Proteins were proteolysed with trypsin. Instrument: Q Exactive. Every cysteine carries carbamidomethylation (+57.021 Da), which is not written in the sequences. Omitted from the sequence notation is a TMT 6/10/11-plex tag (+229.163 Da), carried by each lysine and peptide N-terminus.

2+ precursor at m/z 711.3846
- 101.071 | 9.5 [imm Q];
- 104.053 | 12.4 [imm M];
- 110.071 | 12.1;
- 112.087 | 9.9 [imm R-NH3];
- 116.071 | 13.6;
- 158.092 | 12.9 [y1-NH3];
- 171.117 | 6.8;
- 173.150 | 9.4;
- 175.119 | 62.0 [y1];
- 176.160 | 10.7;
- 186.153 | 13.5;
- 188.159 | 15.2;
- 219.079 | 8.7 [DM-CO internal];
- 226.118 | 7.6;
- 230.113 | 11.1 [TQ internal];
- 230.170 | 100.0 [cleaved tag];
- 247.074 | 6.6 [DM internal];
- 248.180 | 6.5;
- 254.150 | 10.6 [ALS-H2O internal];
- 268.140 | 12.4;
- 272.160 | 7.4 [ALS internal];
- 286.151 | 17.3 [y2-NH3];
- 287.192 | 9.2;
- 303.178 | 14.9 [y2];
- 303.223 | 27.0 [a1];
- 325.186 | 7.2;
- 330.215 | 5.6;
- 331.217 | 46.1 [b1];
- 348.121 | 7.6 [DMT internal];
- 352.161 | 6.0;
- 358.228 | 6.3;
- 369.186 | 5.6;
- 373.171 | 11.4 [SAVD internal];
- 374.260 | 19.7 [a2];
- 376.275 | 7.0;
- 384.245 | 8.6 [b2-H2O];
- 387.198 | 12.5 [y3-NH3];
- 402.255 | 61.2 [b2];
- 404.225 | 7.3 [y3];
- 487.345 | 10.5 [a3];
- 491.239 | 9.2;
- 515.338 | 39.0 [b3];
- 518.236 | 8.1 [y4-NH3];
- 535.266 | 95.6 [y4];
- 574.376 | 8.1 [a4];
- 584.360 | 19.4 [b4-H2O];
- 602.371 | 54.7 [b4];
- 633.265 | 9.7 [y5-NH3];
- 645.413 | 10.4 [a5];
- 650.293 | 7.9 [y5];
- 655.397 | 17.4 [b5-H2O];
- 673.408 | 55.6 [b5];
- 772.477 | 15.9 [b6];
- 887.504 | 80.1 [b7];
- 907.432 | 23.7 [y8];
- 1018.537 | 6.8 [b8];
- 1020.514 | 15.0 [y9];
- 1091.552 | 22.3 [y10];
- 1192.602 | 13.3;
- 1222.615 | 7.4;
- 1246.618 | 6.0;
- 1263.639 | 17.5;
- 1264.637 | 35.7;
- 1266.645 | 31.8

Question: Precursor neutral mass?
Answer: 1420.755 Da, from (m/z − 1.00728) × 2.

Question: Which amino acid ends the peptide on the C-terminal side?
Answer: Residue: arginine (R).

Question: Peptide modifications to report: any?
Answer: Nope.

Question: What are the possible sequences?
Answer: TALSAVDMTQR
P(correct): 0.99

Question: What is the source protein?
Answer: DNA-directed RNA polymerase I subunit RPA1 (POLR1A, O95602), residues 505 to 515.

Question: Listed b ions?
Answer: b1, b2, b3, b4, b5, b6, b7 and b8.